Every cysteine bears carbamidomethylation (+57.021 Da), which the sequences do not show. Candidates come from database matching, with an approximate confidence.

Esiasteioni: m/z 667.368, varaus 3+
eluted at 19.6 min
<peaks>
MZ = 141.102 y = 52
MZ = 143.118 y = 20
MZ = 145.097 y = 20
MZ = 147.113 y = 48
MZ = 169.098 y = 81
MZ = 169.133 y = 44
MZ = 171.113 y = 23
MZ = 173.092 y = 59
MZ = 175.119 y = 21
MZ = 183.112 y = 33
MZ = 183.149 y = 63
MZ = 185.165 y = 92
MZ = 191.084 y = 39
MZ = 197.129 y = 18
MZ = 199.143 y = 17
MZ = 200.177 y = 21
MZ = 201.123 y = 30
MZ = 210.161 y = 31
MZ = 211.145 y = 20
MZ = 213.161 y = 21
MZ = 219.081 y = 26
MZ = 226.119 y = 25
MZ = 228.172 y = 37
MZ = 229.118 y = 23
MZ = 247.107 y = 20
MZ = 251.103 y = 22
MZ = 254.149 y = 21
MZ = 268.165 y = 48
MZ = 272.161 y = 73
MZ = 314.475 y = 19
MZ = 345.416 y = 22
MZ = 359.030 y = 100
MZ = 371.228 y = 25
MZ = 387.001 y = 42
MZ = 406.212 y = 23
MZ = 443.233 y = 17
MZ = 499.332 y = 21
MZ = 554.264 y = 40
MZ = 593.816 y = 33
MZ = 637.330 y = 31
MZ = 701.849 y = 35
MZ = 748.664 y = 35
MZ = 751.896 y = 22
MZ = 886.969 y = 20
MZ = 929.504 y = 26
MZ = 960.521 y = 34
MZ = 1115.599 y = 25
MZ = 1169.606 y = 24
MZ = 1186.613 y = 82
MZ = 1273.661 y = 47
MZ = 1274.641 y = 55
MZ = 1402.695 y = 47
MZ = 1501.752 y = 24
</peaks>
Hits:
  KVTAVVESPEGERIVCVK | highly likely
Modifications: only the fixed ones
Formula: C86H150N24O28S
Intensity explained: 37%
Bonds covered: 8 of 17
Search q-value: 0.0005
Neutral mass: 1999.082 Da
Residues the ladder does not order: K1-V2, T3-V5, P9-E10, G11-V15, C16-V17
Annotated peaks: 147.11 y1 | 200.18 a2 | 210.16 b2-H2O | 211.15 b2-NH3 | 228.17 b2 | 254.15 int. VTA-H2O | 272.16 int. VTA | 371.23 int. VTAV | 406.21 y3 | 499.33 b5 | 593.82 y10++ | 637.33 y11++ | 701.85 y12++ | 886.97 y16++ | 960.52 y8 | 1169.61 y10-NH3 | 1186.61 y10 | 1273.66 y11 | 1402.70 y12 | 1501.75 y13

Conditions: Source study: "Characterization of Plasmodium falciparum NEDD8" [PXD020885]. Organism(s): Saccharomyces cerevisiae. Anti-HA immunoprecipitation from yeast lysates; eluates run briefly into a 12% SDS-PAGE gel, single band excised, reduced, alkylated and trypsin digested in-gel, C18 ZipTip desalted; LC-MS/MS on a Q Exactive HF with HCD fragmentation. Sample conditions: strain: BY4741; material: anti-HA immunoprecipitate of cell lysate; genotype: rub1 deletion expressing HA-tagged yeast Rub1; treatment: anti-HA immunoprecipitation; medium: YPD; extract: in-gel tryptic digest. For digestion, trypsin was used. Setup: Q Exactive HF, HCD.